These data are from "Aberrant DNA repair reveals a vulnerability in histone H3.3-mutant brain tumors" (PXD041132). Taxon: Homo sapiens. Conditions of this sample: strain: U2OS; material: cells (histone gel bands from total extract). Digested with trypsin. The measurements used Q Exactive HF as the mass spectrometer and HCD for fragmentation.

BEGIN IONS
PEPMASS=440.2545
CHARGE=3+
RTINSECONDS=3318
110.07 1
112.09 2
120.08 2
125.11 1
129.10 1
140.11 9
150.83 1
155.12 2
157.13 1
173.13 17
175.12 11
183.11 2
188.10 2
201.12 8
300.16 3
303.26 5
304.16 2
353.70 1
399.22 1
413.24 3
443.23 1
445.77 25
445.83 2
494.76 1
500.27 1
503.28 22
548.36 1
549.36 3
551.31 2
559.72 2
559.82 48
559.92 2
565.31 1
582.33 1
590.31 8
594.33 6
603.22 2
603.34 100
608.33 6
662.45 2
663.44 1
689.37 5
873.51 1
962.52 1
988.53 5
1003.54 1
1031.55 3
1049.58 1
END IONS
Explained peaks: 112.09 immonium R-NH3, 120.08 immonium F, 173.13 a2, 175.12 y1, 183.11 b2-H2O, 201.12 b2, 300.16 internal DK[Propionyl], 304.16 y2, 353.70 y5^2+, 413.24 internal LDK[Propionyl], 443.23 y3-NH3, 445.77 y6^2+, 494.76 y7-NH3^2+, 500.27 internal SLDK[Propionyl], 503.28 y7^2+, 551.31 y8-NH3^2+, 559.82 y8^2+, 590.31 y4-NH3, 594.33 y9-H2O^2+, 603.34 y9^2+, 689.37 y5-NH3, 988.53 y7-NH3
Ranking: {"LSLDK[Propionyl]VFRER": "fairly confident"}
Modifications: propionylation on K5
Molecular formula: C59H99N17O17
Theoretical neutral mass: 1317.7405 Da
Precursor error: +0.9 ppm
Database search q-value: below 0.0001
From protein: Stomatin-like protein 2, mitochondrial (STOML2, Q9UJZ1)